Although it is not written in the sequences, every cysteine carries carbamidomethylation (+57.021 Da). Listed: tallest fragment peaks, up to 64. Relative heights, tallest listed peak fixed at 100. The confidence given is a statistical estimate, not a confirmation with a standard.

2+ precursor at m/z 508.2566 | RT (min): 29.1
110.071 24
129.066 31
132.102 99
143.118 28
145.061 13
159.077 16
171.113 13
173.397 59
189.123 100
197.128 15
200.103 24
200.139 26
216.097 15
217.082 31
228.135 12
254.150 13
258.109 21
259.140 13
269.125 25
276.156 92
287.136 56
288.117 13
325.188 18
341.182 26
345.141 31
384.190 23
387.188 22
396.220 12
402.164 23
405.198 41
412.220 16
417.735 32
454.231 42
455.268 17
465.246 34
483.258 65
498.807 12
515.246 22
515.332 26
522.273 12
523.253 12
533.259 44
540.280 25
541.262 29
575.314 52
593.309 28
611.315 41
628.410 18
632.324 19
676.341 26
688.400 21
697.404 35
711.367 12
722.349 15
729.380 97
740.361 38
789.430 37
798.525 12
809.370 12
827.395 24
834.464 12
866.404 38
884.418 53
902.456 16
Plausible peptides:
- AGASPVGAESGL (prob. 0.99)
PTMs: none
Chemical formula: C42H70N12O17
Monoisotopic mass: 1014.4982 Da
Explained intensity: 73%
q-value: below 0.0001
Protein's organism: Ferrimicrobium acidiphilum
Observed mass: 1014.499 Da
Residues the ladder does not order: A1-G2
Peak labels: b2 = 129.066, y1 = 132.102, internal SG = 145.061, internal AS = 159.077, y2-18 = 171.113, y2 = 189.123, internal PV = 197.128, b3 = 200.103, internal GAS = 216.097, internal ES = 217.082, internal VGA = 228.135, internal PVG = 254.150, internal GAE = 258.109, a4 = 259.140, b4-18 = 269.125, y3 = 276.156, b4 = 287.136, internal PVGA = 325.188, internal SPVG = 341.182, internal GAES = 345.141, b5 = 384.190, y4-18 = 387.188, y4 = 405.198, internal PVGAE = 454.231, b6-18 = 465.246, b6 = 483.258, y6-18 = 515.246, b7-18 = 522.273, y6 = 533.259, b7 = 540.280, internal PVGAES = 541.262, b8-18 = 593.309, b8 = 611.315, y7 = 632.324, y8-18 = 711.367, b9-18 = 722.349, y8 = 729.380, b9 = 740.361, b10-18 = 809.370, b10 = 827.395, b11-18 = 866.404, b11 = 884.418

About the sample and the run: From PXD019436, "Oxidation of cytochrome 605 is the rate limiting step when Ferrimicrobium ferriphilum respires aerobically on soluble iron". The analysed material came from Ferrimicrobium acidiphilum DSM 19497. Recorded for this sample: run type: fraction series; strain: DSM 19497; material: cells; fraction: basic reverse phase fraction 03. Protease used: trypsin. Instrument: Orbitrap Fusion; fragmentation: HCD.